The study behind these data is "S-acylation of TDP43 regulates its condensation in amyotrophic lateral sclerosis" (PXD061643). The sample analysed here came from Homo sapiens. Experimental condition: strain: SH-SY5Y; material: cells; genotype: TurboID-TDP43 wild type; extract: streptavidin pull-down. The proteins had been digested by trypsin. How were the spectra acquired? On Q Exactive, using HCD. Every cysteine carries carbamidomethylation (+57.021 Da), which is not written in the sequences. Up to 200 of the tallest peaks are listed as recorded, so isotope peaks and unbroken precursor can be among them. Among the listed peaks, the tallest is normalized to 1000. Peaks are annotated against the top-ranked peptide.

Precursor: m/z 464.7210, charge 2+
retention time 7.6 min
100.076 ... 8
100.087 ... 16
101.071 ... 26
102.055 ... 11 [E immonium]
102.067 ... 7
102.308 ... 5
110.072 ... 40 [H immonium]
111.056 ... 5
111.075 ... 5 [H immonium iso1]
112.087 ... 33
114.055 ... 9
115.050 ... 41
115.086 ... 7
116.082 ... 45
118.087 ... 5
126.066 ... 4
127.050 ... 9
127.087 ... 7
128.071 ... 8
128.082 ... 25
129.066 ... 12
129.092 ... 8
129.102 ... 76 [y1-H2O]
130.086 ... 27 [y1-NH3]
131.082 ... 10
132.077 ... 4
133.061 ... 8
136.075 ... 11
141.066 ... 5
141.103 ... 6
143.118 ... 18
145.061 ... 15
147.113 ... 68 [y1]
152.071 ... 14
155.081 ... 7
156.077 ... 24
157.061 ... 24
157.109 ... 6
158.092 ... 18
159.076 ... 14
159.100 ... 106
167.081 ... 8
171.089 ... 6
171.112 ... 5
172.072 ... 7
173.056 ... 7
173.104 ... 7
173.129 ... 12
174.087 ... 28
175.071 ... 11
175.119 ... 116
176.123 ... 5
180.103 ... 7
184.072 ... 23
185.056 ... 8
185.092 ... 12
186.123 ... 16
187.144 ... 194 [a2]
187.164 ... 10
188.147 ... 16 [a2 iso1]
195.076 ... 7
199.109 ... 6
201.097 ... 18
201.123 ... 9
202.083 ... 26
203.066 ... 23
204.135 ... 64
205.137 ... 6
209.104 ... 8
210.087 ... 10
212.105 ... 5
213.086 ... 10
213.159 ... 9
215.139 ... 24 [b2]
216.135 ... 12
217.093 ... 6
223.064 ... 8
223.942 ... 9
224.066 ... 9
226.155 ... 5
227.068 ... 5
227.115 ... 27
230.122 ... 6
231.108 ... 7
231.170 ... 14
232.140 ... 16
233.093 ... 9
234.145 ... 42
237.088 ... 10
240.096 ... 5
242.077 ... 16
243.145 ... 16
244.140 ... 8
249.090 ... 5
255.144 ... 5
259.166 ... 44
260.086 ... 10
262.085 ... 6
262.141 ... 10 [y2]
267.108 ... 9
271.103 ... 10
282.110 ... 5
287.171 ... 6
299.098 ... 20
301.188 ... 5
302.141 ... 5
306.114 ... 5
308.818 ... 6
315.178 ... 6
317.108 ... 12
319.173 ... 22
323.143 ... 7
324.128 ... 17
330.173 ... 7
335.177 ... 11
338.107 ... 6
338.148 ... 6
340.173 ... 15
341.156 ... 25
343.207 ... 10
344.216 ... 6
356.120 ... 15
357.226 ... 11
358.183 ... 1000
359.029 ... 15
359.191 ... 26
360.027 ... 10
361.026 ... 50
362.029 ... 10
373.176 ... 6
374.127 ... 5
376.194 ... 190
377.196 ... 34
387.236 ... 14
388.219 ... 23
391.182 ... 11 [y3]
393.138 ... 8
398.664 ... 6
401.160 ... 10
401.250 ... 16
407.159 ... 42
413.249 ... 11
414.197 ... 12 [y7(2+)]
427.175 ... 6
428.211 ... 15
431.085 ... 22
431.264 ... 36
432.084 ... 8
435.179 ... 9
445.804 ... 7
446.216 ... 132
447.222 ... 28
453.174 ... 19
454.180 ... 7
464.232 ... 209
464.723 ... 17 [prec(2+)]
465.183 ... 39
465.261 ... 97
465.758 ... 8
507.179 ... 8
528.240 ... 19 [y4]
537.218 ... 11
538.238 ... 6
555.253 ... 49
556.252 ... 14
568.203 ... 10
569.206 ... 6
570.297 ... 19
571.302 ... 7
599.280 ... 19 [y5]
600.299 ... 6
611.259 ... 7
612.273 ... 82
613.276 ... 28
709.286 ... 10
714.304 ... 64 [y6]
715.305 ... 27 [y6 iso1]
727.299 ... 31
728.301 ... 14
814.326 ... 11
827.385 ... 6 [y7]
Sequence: TLDAHEDK
Posterior probability: 0.90
Also possible: none
Elemental formula: C38H61N11O16
Precursor error: -2.5 ppm
Backbone bonds with an ion: 7 of 7
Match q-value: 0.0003
Protein match: Transducin beta-like protein 3 (TBL3, Q12788)
Neutral mass: 927.427 Da